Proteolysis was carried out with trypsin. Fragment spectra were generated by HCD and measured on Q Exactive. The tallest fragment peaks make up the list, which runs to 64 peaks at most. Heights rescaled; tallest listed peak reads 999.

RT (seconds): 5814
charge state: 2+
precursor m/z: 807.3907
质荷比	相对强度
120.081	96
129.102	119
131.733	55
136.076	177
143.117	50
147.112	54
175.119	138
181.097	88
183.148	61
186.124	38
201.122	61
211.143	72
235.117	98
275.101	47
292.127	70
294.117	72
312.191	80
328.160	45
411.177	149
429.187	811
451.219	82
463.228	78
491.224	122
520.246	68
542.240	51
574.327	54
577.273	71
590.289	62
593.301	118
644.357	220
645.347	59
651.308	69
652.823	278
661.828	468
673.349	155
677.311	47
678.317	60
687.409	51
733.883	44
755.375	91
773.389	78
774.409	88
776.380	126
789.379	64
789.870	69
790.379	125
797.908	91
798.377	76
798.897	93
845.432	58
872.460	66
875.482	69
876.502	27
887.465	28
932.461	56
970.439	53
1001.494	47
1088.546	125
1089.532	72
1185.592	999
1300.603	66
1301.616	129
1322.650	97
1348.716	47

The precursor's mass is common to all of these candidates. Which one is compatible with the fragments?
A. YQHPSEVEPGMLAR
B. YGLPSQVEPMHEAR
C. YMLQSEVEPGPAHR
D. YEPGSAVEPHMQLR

YQHPSEVEPGMLAR, labeled A.

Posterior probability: 99%
Assigned peaks:
  136.08 imm Y
  175.12 y1
  235.12 internal-HP
  275.10 b2-NH3
  292.13 b2
  411.18 b3-H2O
  429.19 b3
  593.30 y11 2+
  644.36 y6
  652.82 y12-H2O 2+
  661.83 y12 2+
  755.38 y7-H2O
  773.39 y7
  798.38 p-H2O 2+
  872.46 y8
  970.44 b8
  1001.49 y9
  1088.55 y10
  1185.59 y11
  1322.65 y12